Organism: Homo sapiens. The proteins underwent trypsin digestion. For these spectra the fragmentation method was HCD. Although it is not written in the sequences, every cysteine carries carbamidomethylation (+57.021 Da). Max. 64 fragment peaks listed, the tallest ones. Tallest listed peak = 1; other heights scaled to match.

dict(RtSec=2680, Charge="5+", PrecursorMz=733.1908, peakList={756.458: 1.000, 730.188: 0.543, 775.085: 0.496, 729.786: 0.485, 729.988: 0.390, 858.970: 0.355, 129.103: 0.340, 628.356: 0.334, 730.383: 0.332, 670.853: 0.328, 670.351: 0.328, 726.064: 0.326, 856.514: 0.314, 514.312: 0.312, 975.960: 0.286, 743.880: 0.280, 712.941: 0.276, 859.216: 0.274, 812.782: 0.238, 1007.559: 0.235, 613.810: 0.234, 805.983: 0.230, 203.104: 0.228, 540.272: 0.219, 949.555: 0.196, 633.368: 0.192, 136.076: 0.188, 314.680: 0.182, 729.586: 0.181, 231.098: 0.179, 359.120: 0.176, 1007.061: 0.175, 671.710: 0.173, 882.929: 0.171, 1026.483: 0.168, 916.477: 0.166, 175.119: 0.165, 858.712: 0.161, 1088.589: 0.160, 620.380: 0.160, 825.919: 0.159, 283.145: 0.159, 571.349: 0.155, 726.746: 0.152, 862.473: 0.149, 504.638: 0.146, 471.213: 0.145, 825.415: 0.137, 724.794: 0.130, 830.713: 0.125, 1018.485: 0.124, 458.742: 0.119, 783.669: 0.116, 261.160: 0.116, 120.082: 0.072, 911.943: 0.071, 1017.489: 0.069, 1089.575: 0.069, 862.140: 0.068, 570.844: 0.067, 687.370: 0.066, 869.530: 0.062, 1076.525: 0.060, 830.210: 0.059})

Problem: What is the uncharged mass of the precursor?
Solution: That works out to 3660.918 Da: (m/z − 1.00728) × 5.

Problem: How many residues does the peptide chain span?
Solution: 32 residues in total.

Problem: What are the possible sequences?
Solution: TEDGKKEKYFLFYDGETVSGKVSLALKNPNKR
Confidence in the match: high

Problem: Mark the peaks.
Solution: 175.119 y1, 514.312 y4, 628.356 y5, 314.680 y5²⁺, 756.458 y6, 869.530 y7, 570.844 y10²⁺, 620.380 y11²⁺, 712.941 y13²⁺, 504.638 y14³⁺, 805.983 y15²⁺, 856.514 y16²⁺, 571.349 y16³⁺, 949.555 y18²⁺, 633.368 y18³⁺, 1007.061 y19²⁺, 671.710 y19³⁺, 1088.589 y20²⁺, 726.064 y20³⁺, 775.085 y21³⁺, 812.782 y22³⁺, 231.098 b2, 916.477 b8, 458.742 b8²⁺, 540.272 b9²⁺, 613.810 b10²⁺, 670.351 b11²⁺, 743.880 b12²⁺, 825.415 b13²⁺, 882.929 b14²⁺, 975.960 b16²⁺, 1026.483 b17²⁺, 1017.489 b17-H2O²⁺, 203.104 a2, 729.586 p-H2O⁵⁺, 729.786 p-NH3⁵⁺, 261.160 internal FL, 120.082 F immonium, 136.076 Y immonium, 670.853 b11²⁺ 13C, 729.988 p-NH3⁵⁺ 13C, 730.188 p-NH3⁵⁺ 13C2, 730.383 p-NH3⁵⁺ 13C3, 825.919 b13²⁺ 13C, 1007.559 y19²⁺ 13C

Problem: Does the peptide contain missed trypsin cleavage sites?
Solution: Missed cleavages: 6; C-terminal to K5, K6, K8, K21, K27 and K31.

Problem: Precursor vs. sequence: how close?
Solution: The calculated value is m/z 733.1903, and the resulting error is +0.7 ppm.